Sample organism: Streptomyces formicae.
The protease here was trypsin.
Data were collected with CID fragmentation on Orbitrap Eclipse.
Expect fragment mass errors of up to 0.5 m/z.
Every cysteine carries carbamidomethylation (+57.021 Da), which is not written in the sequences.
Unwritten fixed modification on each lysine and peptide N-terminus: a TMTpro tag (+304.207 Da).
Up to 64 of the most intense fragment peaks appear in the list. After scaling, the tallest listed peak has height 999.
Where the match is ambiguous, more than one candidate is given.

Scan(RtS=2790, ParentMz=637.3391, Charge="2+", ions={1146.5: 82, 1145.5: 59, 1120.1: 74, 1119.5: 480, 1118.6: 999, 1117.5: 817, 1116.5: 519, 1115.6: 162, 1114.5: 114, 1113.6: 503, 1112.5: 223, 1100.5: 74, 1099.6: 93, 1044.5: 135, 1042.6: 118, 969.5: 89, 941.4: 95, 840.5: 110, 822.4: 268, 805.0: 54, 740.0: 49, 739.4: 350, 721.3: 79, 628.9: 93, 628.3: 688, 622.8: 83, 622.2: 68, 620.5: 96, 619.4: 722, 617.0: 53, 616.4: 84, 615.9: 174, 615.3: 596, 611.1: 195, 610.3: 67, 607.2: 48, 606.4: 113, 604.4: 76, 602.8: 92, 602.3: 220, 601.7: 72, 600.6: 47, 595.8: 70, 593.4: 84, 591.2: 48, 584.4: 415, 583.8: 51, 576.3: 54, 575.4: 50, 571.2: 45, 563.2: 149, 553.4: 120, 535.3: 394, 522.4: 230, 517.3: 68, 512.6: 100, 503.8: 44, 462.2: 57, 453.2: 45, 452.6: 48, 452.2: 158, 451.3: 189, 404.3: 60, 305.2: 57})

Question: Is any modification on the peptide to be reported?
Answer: Nope.

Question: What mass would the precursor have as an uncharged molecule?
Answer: 1272.664 Da, which is the difference m/z − 1.00728 multiplied by 2.

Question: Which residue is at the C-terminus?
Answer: It is arginine (R).

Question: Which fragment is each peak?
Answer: 628.3 = precursor-H2O²⁺; 535.3 = y5; 739.4 = b4; 822.4 = y8; 553.4 = b2; 1042.6 = b7; 840.5 = b5; 941.4 = b6; 1099.6 = b8; 593.4 = b3-NH3; 1100.5 = b8 isotope; 517.3 = y5-H2O; 610.3 = b3

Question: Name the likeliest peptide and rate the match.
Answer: FTGETTTGR - secure, 99%

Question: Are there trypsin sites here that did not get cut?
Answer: No site was missed.

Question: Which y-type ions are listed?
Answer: y5 and y8.

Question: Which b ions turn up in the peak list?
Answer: b2, b3, b4, b5, b6, b7 and b8.

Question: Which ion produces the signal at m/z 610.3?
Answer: At m/z 610.3 the ion is b3, which denotes the first 3 residues (FTG), charge 1+.